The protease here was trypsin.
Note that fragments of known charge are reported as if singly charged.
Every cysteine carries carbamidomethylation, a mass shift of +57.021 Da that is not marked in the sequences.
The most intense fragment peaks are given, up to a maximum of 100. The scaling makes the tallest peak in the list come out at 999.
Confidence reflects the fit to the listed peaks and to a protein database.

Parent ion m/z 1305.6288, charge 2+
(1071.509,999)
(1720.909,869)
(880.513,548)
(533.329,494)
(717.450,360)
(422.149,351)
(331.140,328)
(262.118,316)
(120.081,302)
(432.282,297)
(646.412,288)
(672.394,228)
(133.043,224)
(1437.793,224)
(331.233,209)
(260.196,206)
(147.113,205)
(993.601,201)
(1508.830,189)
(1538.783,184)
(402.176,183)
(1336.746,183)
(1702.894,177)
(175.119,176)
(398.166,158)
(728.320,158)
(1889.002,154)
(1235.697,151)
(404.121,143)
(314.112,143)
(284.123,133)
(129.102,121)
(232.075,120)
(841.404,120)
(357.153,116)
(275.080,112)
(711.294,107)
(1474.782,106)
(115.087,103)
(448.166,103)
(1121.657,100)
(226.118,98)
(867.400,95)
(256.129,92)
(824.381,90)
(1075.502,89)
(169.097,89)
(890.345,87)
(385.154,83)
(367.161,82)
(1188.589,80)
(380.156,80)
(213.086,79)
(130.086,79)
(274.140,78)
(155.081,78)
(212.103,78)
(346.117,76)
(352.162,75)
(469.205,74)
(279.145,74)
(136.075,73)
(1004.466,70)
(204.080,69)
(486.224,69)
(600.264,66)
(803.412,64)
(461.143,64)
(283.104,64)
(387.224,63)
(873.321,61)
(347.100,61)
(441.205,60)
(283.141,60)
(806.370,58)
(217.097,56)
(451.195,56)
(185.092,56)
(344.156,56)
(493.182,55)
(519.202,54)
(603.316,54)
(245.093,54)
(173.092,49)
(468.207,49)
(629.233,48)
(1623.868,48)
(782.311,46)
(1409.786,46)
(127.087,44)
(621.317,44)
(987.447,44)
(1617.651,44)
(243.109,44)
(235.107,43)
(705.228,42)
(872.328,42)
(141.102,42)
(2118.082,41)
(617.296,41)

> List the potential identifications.
FNCAN[Deamidated]GGPAPDATTNQIYALTTAIK
Conf.: fairly confident, 95%

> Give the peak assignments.
120.081 [immonium F]; 127.087 [GP-CO internal]; 129.102 [y1-H2O+]; 130.086 [y1-NH3+]; 133.043 [immonium C(cam)]; 136.075 [immonium Y]; 141.102 [PA-CO internal]; 147.113 [y1+]; 155.081 [GP internal]; 169.097 [PA internal]; 173.092 [AT internal]; 185.092 [PD-CO internal]; 204.080 [CA-CO internal]; 212.103 [GGP internal]; 213.086 [PD internal]; 226.118 [GPA internal]; 232.075 [CA internal]; 235.107 [YA internal]; 243.109 [NQ internal]; 245.093 [b2-NH3+]; 256.129 [ATT-H2O internal]; 260.196 [y2+]; 262.118 [b2+]; 274.140 [ATT internal]; 275.080 [NC internal]; 283.141 [GGPA internal]; 284.123 [APD internal]; 331.233 [y3+]; 344.156 [TNQ internal]; 346.117 [NCA internal]; 347.100 [CAN[Deamidated] internal]; 387.224 [ALTT internal]; 404.121 [CAN[Deamidated]G internal]; 422.149 [b3+]; 432.282 [y4+]; 461.143 [NCAN[Deamidated] internal]; 493.182 [b4+]; 533.329 [y5+]; 600.264 [PDATTN internal]; 646.412 [y6+]; 705.228 [b7-NH3+]; 717.450 [y7+]; 872.328 [b9-H2O+]; 873.321 [b9-NH3+]; 880.513 [y8+]; 890.345 [b9+]; 993.601 [y9+]; 1121.657 [y10+]; 1235.697 [y11+]; 1336.746 [y12+]; 1437.793 [y13+]; 1508.830 [y14+]; 1617.651 [b16+]; 1623.868 [y15+]; 1702.894 [y16-H2O+]; 1720.909 [y16+]; 1889.002 [y18+]; 2118.082 [y21+]

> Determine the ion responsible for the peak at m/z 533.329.
The peak at m/z 533.329 comes from y5+, that is, the last 5 residues (TTAIK), charge 1+.

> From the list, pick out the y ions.
y1, y2, y3, y4, y5, y6, y7, y8, y9, y10, y11, y12, y13, y14, y15, y16, y18 and y21.